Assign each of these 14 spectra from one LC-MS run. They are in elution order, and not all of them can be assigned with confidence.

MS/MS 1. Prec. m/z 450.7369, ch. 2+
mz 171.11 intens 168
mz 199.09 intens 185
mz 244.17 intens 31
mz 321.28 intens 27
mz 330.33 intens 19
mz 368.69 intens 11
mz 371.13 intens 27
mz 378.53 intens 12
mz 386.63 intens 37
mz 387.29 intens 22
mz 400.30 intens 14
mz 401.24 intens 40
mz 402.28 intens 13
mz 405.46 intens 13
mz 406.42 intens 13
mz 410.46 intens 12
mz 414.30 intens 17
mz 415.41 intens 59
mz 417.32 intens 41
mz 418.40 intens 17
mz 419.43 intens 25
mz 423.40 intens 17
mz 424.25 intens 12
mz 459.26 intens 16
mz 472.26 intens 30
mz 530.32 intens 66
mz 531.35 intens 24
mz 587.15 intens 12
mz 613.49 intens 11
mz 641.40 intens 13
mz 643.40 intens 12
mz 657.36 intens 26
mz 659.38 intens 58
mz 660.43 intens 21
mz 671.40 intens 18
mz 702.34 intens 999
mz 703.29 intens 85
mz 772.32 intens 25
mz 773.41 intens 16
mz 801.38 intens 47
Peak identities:
m/z 244.17: y2
m/z 472.26: y4
m/z 702.34: y6
m/z 801.38: y7
m/z 199.09: b2
m/z 657.36: b6
m/z 171.11: a2
m/z 703.29: y6 M+1
Call: VVN[Deamidated]DVEPK (99%)
Modifications: deamidation on N3
Observed mass: 899.459 Da

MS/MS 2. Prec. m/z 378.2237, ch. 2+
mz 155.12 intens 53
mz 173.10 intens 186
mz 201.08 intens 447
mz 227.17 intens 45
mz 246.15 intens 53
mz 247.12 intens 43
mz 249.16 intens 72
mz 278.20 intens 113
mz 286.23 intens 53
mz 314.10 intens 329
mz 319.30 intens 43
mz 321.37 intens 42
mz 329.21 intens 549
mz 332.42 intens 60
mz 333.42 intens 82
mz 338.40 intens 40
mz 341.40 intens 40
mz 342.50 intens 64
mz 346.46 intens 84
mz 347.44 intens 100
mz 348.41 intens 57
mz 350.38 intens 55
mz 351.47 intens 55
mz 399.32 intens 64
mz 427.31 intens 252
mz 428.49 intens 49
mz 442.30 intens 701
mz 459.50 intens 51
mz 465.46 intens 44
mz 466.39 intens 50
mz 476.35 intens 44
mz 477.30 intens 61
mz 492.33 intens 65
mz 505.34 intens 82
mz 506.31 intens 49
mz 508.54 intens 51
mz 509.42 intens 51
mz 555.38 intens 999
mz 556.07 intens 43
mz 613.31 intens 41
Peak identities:
m/z 329.21: y3
m/z 442.30: y4
m/z 555.38: y5
m/z 278.20: y5²⁺
m/z 201.08: b2
m/z 314.10: b3
m/z 427.31: b4
m/z 173.10: a2
m/z 286.23: a3
m/z 399.32: a4
m/z 428.49: b4 M+1
Call: AEILPGR (98%)
Modifications: none
Observed mass: 754.433 Da
Cleavage: one end was not made by the enzyme

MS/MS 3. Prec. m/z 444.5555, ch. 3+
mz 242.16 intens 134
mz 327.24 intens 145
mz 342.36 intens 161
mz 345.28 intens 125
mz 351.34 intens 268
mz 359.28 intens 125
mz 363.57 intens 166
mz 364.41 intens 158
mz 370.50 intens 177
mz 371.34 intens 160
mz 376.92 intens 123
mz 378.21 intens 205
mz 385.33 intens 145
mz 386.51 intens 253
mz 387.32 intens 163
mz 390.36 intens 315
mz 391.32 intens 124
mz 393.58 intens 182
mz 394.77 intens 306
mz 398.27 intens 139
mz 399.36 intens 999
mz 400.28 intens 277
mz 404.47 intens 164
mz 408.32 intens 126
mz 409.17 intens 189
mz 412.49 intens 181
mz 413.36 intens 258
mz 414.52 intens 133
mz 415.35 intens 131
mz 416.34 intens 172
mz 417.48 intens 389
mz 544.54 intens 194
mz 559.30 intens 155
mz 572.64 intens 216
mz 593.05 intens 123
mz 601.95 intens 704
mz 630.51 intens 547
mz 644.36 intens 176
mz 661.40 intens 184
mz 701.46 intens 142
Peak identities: nothing assigned
Call: unknown
Observed mass: 1330.645 Da

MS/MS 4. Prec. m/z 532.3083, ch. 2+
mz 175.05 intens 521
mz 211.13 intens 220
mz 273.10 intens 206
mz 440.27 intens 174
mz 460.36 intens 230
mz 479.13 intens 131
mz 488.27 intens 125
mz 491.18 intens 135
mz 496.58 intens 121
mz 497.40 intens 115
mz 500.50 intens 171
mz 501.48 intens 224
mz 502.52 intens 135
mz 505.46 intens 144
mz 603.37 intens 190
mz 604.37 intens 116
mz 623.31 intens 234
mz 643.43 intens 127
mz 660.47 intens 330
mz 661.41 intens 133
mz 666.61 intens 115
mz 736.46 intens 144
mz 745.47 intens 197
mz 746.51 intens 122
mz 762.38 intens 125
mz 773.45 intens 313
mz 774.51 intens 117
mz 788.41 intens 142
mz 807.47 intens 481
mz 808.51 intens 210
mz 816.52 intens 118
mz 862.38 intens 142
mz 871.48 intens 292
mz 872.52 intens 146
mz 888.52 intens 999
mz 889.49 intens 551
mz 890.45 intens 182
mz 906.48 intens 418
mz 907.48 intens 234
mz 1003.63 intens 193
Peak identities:
m/z 175.05: y1
m/z 460.36: y4
m/z 623.31: y5
m/z 736.46: y6
m/z 807.47: y7
m/z 906.48: y8
m/z 440.27: b4
m/z 603.37: b5
m/z 660.47: b6
m/z 773.45: b7
m/z 888.52: b8
m/z 273.10: y2-NH3
m/z 643.43: b6-NH3
m/z 871.48: b8-NH3
m/z 745.47: a7
m/z 661.41: b6 M+1
m/z 774.51: b7 M+1
m/z 808.51: y7 M+1
m/z 872.52: b8-NH3 M+1
m/z 889.49: b8 M+1
m/z 907.48: y8 M+1
Call: RVALYGIDR selected as M+1 (99%)
Modifications: none
Observed mass: 1062.602 Da (M+1 peak)

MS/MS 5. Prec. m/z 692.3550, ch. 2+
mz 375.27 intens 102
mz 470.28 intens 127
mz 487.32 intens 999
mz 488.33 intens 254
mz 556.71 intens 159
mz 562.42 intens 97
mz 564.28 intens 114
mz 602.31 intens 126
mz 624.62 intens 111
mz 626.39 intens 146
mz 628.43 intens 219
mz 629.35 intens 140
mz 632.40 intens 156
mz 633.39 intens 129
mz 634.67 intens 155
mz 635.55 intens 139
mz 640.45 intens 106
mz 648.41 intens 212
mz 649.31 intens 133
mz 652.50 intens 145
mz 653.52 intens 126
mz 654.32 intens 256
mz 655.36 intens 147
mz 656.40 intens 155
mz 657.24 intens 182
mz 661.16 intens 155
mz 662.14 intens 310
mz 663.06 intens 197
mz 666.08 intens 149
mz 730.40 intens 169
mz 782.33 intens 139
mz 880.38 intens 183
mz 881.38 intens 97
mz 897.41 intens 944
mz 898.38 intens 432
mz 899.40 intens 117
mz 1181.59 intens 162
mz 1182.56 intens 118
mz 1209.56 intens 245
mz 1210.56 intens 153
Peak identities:
m/z 487.32: y4
m/z 602.31: y5
m/z 730.40: y6
m/z 375.27: b3
m/z 654.32: b6
m/z 782.33: b7
m/z 897.41: b8
m/z 1209.56: b11
m/z 880.38: b8-NH3
m/z 1181.59: a11
m/z 488.33: y4 M+1
m/z 898.38: b8 M+1
m/z 1210.56: b11 M+1
Call: NFLAGEKDNVVR + a sodium ion in place of a proton (+21.982 Da) (site open) (90%)
Observed mass: 1382.695 Da

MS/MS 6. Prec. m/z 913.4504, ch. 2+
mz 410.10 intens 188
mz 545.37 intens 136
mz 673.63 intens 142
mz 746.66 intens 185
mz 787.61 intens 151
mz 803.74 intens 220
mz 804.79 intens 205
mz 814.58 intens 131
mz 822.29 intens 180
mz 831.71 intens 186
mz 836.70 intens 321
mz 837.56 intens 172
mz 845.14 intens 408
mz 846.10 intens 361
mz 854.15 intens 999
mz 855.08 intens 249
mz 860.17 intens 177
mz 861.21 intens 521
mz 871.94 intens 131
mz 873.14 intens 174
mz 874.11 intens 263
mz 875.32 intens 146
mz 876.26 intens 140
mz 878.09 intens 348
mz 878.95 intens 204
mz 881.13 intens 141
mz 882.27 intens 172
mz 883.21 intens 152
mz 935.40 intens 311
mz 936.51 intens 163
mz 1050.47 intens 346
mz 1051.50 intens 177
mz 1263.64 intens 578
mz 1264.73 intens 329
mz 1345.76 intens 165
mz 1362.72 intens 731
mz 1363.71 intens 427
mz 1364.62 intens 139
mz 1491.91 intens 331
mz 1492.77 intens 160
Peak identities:
m/z 822.29: b7
m/z 935.40: b8
m/z 1050.47: b9
m/z 1263.64: b11
m/z 1362.72: b12
m/z 1491.91: b13
m/z 854.15: b15²⁺
m/z 545.37: y5-H2O
m/z 1345.76: y12 or b12-NH3
m/z 936.51: b8 M+1
m/z 1051.50: b9 M+1
m/z 1264.73: b11 M+1
m/z 1363.71: b12 M+1
m/z 1492.77: b13 M+1
Call: LEHTINNLDNVVENTT (99%)
Modifications: none
Observed mass: 1824.886 Da
Cleavage: one end was not made by the enzyme

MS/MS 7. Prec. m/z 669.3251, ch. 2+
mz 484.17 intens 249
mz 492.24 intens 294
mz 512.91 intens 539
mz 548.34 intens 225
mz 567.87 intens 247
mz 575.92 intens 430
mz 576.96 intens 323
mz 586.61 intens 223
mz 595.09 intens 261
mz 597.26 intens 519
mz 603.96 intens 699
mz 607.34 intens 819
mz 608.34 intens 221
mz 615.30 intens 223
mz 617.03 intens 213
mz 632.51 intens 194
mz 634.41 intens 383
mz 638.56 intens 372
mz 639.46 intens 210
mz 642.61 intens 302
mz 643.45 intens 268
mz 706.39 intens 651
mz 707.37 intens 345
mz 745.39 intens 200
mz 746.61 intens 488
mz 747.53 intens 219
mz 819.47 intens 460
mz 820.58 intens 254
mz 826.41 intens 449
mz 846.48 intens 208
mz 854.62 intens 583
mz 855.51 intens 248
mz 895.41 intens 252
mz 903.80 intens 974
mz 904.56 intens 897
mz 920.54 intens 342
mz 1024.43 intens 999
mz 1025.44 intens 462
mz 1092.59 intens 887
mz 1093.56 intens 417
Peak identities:
m/z 492.24: y4
m/z 607.34: y5
m/z 706.39: y6
m/z 819.47: y7
m/z 920.54: y8
m/z 1092.59: y10
m/z 603.96: y11²⁺
m/z 846.48: b8
m/z 615.30: b6-NH3
m/z 608.34: y5 M+1
m/z 707.37: y6 M+1
m/z 820.58: y7 M+1
m/z 1093.56: y10 M+1
Call: MNN[Deamidated]GTLVDTMIK (95%)
Modifications: deamidation on N3
Observed mass: 1336.636 Da

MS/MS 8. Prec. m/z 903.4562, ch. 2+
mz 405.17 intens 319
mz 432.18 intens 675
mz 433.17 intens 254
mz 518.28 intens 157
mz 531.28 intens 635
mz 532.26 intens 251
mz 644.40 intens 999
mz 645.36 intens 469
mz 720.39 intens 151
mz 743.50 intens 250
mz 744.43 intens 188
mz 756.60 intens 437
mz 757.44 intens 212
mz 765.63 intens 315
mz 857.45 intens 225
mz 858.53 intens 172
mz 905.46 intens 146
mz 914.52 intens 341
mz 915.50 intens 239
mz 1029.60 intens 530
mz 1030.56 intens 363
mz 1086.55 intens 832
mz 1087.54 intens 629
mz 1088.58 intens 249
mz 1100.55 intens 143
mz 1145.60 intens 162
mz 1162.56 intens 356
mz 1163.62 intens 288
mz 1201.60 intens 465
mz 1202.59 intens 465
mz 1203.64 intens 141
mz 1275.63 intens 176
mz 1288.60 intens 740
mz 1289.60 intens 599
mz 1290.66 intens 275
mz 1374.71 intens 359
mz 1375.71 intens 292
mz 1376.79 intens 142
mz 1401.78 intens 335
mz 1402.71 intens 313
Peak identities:
m/z 432.18: y3
m/z 531.28: y4
m/z 644.40: y5
m/z 743.50: y6
m/z 857.45: y7
m/z 914.52: y8
m/z 1029.60: y9
m/z 1086.55: y10
m/z 1201.60: y11
m/z 1288.60: y12
m/z 1401.78: y13
m/z 765.63: y14²⁺
m/z 405.17: b3
m/z 518.28: b4
m/z 720.39: b6
m/z 1162.56: b11
m/z 1275.63: b12
m/z 1374.71: b13
m/z 1145.60: b11-NH3
m/z 433.17: y3 M+1
m/z 532.26: y4 M+1
m/z 645.36: y5 M+1
m/z 915.50: y8 M+1
m/z 1030.56: y9 M+1
m/z 1087.54: y10 M+1
m/z 1163.62: b11 M+1
m/z 1289.60: y12 M+1
m/z 1375.71: b13 M+1
m/z 1402.71: y13 M+1
Call: LYQLSDGN[Deamidated]GNVLVQER (85%); LYQLSDGNGN[Deamidated]VLVQER (10%)
Same sequence; the site is what is uncertain.
Modifications: deamidation on N8
Observed mass: 1804.898 Da

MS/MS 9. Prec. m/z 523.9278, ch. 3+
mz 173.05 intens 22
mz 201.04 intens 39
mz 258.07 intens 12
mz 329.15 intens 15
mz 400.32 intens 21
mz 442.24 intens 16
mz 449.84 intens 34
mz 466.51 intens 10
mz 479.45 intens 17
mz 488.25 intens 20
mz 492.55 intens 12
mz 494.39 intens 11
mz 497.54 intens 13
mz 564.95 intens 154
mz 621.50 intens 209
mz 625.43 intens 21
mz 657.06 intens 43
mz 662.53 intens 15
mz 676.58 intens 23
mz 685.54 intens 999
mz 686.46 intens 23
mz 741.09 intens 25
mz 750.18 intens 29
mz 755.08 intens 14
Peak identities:
m/z 400.32: y6²⁺
m/z 449.84: y7²⁺
m/z 564.95: y9²⁺
m/z 621.50: y10²⁺
m/z 657.06: y11²⁺
m/z 685.54: y12²⁺
m/z 750.18: y13²⁺
m/z 201.04: b2
m/z 258.07: b3
m/z 329.15: b4
m/z 442.24: b5
m/z 676.58: y12-H2O²⁺
m/z 741.09: y13-H2O²⁺
m/z 625.43: b12-H2O²⁺
m/z 173.05: a2
Call: AEGALTEVHDMLQR (99%)
Modifications: none
Observed mass: 1568.762 Da
Cleavage: one end was not made by the enzyme

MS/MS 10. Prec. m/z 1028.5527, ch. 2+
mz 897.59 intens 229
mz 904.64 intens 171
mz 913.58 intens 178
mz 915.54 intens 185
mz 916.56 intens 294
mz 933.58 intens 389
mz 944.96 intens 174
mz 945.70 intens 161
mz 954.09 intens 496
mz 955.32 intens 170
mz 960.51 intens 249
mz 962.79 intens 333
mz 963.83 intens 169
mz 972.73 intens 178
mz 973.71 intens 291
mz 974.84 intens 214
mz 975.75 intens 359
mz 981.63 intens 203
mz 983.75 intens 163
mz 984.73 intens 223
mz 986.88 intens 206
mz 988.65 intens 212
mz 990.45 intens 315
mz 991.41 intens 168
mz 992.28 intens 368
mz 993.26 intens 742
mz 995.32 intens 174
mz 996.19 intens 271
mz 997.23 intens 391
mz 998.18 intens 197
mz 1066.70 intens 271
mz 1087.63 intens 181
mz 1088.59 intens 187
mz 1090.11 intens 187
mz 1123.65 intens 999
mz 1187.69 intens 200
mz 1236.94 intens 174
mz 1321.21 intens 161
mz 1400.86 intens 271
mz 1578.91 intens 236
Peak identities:
m/z 1066.70: y10
m/z 1123.65: y11
m/z 1236.94: y12
m/z 933.58: b8
m/z 990.45: b9
m/z 1087.63: b10
m/z 1400.86: b13
m/z 915.54: b8-H2O
m/z 916.56: b8-NH3
m/z 973.71: b9-NH3
m/z 974.84: b9-NH3 M+1
m/z 991.41: b9 M+1
Call: YLNTLTNLGPSPEPNLTVL (85%)
Modifications: none
Observed mass: 2055.091 Da
Cleavage: one end was not made by the enzyme

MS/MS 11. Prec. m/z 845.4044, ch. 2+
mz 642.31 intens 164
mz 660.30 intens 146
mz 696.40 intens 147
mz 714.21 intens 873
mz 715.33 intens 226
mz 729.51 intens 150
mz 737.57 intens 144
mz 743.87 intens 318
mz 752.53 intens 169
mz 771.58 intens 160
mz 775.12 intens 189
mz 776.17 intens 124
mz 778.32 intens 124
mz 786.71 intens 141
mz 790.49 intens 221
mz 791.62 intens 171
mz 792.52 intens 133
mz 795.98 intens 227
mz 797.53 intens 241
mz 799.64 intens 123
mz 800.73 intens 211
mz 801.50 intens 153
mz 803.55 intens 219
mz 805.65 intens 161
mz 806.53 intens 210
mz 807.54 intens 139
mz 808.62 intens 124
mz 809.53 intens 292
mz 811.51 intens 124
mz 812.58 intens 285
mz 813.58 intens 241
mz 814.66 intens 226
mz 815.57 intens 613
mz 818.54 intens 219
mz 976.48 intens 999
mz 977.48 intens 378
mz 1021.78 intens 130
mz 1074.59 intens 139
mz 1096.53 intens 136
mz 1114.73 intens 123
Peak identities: nothing assigned
Call: no reliable match
Observed mass: 1688.794 Da

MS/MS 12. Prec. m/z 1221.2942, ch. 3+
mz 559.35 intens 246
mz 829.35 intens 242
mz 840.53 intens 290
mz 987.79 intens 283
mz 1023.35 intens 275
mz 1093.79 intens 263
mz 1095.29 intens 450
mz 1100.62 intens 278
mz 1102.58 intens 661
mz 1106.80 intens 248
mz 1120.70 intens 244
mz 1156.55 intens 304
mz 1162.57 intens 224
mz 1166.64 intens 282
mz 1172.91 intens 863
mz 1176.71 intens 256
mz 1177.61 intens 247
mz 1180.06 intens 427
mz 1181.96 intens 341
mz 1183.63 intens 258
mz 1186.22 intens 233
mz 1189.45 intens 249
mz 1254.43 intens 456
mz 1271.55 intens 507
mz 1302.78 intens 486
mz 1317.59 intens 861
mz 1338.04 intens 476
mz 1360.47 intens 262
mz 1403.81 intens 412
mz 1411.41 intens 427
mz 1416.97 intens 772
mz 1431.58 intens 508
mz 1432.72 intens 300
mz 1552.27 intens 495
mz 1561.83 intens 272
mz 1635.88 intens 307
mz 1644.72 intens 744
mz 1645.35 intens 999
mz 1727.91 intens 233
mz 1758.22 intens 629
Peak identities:
m/z 559.35: y4
m/z 840.53: y7
m/z 987.79: y8
m/z 1102.58: y9
m/z 1302.78: y11
m/z 1403.81: y12
m/z 1172.91: y22²⁺
m/z 1254.43: y23²⁺
m/z 1416.97: y26²⁺
m/z 829.35: b8
m/z 1317.59: b12
m/z 1431.58: b13
m/z 1727.91: b16
m/z 1093.79: b21²⁺
m/z 1180.06: b23²⁺
m/z 1338.04: b26²⁺
m/z 1411.41: b27²⁺
m/z 1644.72: b31²⁺
m/z 1758.22: b33²⁺
m/z 1106.80: y21-H2O²⁺
m/z 1023.35: b10-H2O
m/z 1120.70: b22-H2O²⁺
m/z 1635.88: b31-H2O²⁺
m/z 1432.72: b13 M+1
Call: QNIGQNSSPDIYNPQAGSITTATSLDFPALWLLK selected as M+1 (85%)
Modifications: none
Observed mass: 3660.861 Da (M+1 peak)

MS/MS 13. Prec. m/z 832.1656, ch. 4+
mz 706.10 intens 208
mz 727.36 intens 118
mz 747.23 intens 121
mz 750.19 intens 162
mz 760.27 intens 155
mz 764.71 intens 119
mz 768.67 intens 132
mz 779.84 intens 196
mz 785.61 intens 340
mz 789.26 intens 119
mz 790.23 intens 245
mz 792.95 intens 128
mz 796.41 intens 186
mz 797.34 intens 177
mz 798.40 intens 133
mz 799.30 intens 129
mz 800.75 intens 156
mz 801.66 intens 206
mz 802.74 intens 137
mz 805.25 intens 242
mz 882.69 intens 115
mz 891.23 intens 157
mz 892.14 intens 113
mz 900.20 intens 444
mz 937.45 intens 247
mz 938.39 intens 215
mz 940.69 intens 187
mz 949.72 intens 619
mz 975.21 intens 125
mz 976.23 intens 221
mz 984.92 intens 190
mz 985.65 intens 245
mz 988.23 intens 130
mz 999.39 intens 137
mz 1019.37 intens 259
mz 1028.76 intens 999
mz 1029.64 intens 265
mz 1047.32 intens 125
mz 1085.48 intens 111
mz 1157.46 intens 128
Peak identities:
m/z 785.61: y14²⁺
m/z 900.20: y16²⁺
m/z 949.72: y17²⁺
m/z 984.92: y18²⁺
m/z 1028.76: y19²⁺
m/z 1157.46: b12
m/z 764.71: b16²⁺
Call: GLTQASLN[Deamidated]AQDGISAVQTAEGALTEVHDMLQR (30%); GLTQ[Deamidated]ASLNAQDGISAVQTAEGALTEVHDMLQR (20%); GLTQASLNAQ[Deamidated]DGISAVQTAEGALTEVHDMLQR (15%); GLTQASLNAQDGISAVQ[Deamidated]TAEGALTEVHDMLQR (10%)
Same sequence; the site is what is uncertain.
Observed mass: 3324.633 Da

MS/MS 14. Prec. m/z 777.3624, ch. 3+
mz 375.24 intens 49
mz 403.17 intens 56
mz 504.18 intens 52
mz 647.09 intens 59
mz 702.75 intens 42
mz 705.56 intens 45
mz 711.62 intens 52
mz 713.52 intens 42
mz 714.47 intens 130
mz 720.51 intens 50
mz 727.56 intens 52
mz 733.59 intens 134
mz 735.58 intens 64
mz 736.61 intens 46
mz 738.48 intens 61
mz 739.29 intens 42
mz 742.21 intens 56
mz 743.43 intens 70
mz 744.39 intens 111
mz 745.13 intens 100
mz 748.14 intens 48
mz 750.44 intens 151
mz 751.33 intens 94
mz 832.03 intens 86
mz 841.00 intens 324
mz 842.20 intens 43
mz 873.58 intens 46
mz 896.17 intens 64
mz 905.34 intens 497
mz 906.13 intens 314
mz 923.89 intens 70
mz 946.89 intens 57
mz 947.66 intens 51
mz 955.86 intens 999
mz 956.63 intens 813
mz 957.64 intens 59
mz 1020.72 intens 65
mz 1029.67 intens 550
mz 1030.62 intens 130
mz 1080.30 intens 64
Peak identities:
m/z 841.00: y13²⁺
m/z 955.86: y15²⁺
m/z 1029.67: y16²⁺
m/z 1080.30: y17²⁺
m/z 713.52: b12²⁺
m/z 832.03: y13-H2O²⁺
m/z 714.47: y17-H2O³⁺
m/z 733.59: y18-H2O³⁺
m/z 403.17: b4-NH3
m/z 504.18: b5-NH3
m/z 905.34: y7 or y14²⁺
Call: NGTFTEEQ[Deamidated]IQEFVDHFIM[Oxidation]K (35%); NGTFTEEQIQ[Deamidated]EFVDHFIM[Oxidation]K (25%)
Same sequence; the site is what is uncertain.
Observed mass: 2329.065 Da

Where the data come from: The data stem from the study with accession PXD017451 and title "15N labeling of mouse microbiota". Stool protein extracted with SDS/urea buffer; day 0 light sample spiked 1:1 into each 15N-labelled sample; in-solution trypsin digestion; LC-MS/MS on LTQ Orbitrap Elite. The sample: organism: Mus musculus gut microbiota; material: stool; treatment: 15N-labelled diet; mixture: labelled sample plus unlabelled day 0 reference. The proteins had been digested by trypsin. Instrument = LTQ Orbitrap Elite; fragmentation = CID. Low-resolution MS/MS; allow 0.5 m/z on fragment masses.